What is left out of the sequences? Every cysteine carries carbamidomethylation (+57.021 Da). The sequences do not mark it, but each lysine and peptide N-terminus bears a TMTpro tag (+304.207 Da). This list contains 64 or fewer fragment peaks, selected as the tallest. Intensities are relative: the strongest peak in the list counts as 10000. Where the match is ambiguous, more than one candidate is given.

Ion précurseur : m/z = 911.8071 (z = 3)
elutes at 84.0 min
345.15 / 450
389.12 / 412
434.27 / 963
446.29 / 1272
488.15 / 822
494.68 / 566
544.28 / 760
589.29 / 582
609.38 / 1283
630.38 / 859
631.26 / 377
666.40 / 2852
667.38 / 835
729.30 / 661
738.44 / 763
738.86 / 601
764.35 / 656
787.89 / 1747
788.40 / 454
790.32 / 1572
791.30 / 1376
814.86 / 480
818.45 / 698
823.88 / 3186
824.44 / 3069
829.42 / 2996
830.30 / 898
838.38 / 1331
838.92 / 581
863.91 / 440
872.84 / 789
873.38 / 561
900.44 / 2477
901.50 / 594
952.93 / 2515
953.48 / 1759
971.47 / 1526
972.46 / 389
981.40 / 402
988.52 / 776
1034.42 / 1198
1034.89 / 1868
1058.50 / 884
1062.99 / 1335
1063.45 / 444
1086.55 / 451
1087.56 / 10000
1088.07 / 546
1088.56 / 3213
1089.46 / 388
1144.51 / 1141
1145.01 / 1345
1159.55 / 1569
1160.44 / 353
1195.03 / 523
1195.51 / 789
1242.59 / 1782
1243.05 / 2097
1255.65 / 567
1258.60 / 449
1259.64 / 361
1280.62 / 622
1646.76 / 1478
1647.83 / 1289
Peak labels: 345.15 -> y3 | 446.29 -> y4 | 609.38 -> y5 | 666.40 -> y6 | 829.42 -> y7 | 900.44 -> y8 | 971.47 -> y9 | 1058.50 -> y10 | 1159.55 -> y11 | 1258.60 -> y12 | 1646.76 -> y16 | 823.88 -> y16^2 | 434.27 -> b1 | 630.38 -> b3 | 988.52 -> b7 | 1087.56 -> b8 | 544.28 -> b8^2 | 1255.65 -> b10 | 738.44 -> b12^2 | 787.89 -> b13^2 | 838.38 -> b14^2 | 952.93 -> b17^2 | 1034.89 -> b18^2 | 1062.99 -> b19^2 | 1145.01 -> b20^2 | 1195.03 -> b21^2 | 814.86 -> y16-H2O^2 | 729.30 -> b12-H2O^2 | 1242.59 -> b22-H2O^2 | 631.26 -> b3 M+1 | 667.38 -> y6 M+1 | 830.30 -> y7 M+1 | 901.50 -> y8 M+1 | 972.46 -> y9 M+1 | 1160.44 -> y11 M+1 | 1259.64 -> y12 M+1 | 1647.83 -> y16 M+1
Candidate: EPVSVDGVPAGYVTSAAYGYTLGR
Assignment confidence: 0.99
Mods: only the fixed ones; Elemental formula: C117[13C]7H190N28[15N]2O39; Explained intensity: 67%; Bond coverage: 15 of 23; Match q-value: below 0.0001; From protein: Dimethylglycine oxidase (KY5_1140, A0A291Q3R3); Protein positions: 750-773; Precursor neutral mass: 2732.399 Da; Residues the ladder does not order: P2-V3, S4-G7, P9-A10, G11-Y12, L22-R24

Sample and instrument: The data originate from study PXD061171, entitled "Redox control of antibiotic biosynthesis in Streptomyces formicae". Species of origin: Streptomyces formicae. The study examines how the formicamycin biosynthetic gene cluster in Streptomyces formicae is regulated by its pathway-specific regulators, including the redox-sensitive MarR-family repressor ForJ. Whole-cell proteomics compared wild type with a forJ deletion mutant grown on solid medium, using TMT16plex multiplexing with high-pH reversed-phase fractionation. Conditions of this sample: material: whole-cell biomass; medium: SFM agar; time: 5 days growth. Proteins were proteolysed with trypsin. Spectra were recorded on Orbitrap Eclipse using CID fragmentation. MS2 resolution: low (0.5 m/z tolerance).